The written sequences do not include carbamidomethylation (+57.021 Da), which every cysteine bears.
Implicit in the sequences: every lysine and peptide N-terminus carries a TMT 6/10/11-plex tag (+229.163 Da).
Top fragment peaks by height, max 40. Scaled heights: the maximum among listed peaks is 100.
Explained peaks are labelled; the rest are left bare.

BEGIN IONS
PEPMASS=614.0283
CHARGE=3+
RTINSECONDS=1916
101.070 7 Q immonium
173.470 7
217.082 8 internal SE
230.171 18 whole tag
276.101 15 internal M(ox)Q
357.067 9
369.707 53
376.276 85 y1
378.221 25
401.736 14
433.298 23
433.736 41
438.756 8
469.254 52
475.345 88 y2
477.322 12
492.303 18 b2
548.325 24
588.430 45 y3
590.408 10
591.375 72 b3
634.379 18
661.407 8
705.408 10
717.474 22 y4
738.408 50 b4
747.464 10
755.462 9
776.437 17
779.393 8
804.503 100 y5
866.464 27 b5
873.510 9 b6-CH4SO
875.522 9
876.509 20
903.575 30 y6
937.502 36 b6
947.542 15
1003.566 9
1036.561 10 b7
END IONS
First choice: YVVM(ox)QAVSELVK
Probability correct: 99%
PTMs: oxidation on M4
Calculated monoisotopic mass: 1839.0582 Da
Mass error: +2.7 ppm
Intensity explained: 61%
Bond coverage: 10 of 11
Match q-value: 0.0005
Protein's organism: Chlamydomonas reinhardtii
Order not fixed by the main ion series: Y1-V2

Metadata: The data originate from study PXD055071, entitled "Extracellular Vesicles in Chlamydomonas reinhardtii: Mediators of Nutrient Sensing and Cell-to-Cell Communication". Source species: Chlamydomonas reinhardtii. Sample details: material: extracellular vesicles from culture medium. Proteins were digested with trypsin. Measured on Orbitrap Fusion (HCD).